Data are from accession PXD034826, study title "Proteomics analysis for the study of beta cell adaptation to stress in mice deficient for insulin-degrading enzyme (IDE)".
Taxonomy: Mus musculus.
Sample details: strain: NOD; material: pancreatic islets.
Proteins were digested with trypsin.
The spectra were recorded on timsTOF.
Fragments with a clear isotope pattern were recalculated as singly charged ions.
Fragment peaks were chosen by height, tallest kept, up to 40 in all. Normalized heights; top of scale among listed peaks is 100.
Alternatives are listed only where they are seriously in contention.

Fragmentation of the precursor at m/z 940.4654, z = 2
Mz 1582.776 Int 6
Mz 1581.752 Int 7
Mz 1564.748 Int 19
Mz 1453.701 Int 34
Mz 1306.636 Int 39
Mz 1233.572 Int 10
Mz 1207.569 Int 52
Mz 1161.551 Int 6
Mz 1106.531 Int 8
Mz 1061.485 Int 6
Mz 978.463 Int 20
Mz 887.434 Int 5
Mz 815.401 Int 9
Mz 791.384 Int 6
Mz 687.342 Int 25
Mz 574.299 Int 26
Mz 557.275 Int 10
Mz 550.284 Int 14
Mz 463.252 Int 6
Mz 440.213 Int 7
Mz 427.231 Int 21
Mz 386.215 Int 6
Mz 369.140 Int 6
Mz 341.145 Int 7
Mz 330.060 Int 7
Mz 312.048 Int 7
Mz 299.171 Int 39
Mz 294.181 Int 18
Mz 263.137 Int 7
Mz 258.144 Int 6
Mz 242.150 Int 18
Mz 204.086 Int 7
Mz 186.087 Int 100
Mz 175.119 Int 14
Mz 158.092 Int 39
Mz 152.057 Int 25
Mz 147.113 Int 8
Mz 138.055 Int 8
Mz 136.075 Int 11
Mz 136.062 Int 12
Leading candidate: (cam)-GAIQFVTQYQHSSTQK, probability 70%
Precursor neutral mass: 1878.916 Da
Annotated peaks: [(136.075, "immonium Y"), (147.113, "y1"), (158.092, "a2"), (186.087, "b2"), (242.150, "int. IQ"), (258.144, "y2-NH3"), (299.171, "b3"), (427.231, "b4"), (463.252, "y4"), (550.284, "y5"), (557.275, "b5-NH3"), (574.299, "b5"), (687.342, "y6"), (791.384, "y13++"), (815.401, "y7"), (978.463, "y8"), (1106.531, "y9"), (1207.569, "y10"), (1306.636, "y11"), (1453.701, "y12"), (1564.748, "y13-NH3"), (1581.752, "y13")]